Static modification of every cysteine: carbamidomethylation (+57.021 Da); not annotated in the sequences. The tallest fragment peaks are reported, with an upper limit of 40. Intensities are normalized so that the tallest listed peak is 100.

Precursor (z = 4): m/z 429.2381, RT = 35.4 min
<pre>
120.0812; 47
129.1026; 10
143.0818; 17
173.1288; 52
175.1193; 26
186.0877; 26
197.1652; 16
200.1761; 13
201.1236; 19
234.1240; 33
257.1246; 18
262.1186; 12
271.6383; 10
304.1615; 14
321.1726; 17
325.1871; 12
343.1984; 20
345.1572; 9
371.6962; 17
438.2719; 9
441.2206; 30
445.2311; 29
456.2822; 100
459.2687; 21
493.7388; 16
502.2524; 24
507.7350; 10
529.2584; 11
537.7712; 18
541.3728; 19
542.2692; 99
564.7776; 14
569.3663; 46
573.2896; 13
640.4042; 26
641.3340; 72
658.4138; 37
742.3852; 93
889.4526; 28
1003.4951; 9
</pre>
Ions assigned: [(175.1193, "y1 +R"), (304.1615, "y2 +E"), (441.2206, "y3 +H"), (542.2692, "y4 +T"), (271.6383, "y4++"), (641.3340, "y5 +V"), (321.1726, "y5++"), (742.3852, "y6 +T"), (371.6962, "y6++"), (889.4526, "y7 +F"), (445.2311, "y7++"), (1003.4951, "y8 +N"), (502.2524, "y8++"), (537.7712, "y9++ +A"), (573.2896, "y10++ +A"), (343.1984, "b3 +KVD"), (456.2822, "b4 +L"), (569.3663, "b5 +I"), (640.4042, "b6 +A"), (493.7388, "y8-NH3++"), (529.2584, "y9-NH3++"), (564.7776, "y10-NH3++"), (325.1871, "b3-H2O"), (438.2719, "b4-H2O"), (200.1761, "a2"), (541.3728, "a5"), (143.0818, "internal AA"), (173.1288, "internal TV-CO"), (186.0877, "internal AN"), (201.1236, "internal TV"), (234.1240, "internal NF-CO"), (257.1246, "internal AAN"), (262.1186, "internal NF"), (120.0812, "imm(F)")]
Likeliest peptide: KVDLIAANFTVTHER (0.99)
Chemical formula: C76H124N22O23
Calculated monoisotopic mass: 1712.9210 Da
Mass error: +1.4 ppm
Protein: Transporter substrate-binding domain-containing protein (GPY51_18500, A0A6L9JT05)
Position in protein: 93-107
Taxon: Photorhabdus laumondii
Measured neutral mass: 1712.923 Da
Order taken from the database: K1-D3

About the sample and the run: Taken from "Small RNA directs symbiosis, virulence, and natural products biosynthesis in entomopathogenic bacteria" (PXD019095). Sample from Photorhabdus laumondii. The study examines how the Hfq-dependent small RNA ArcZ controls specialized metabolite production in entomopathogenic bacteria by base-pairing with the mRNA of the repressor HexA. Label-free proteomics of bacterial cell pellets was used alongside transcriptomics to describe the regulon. Digest: trypsin. Acquisition instrument: Q Exactive.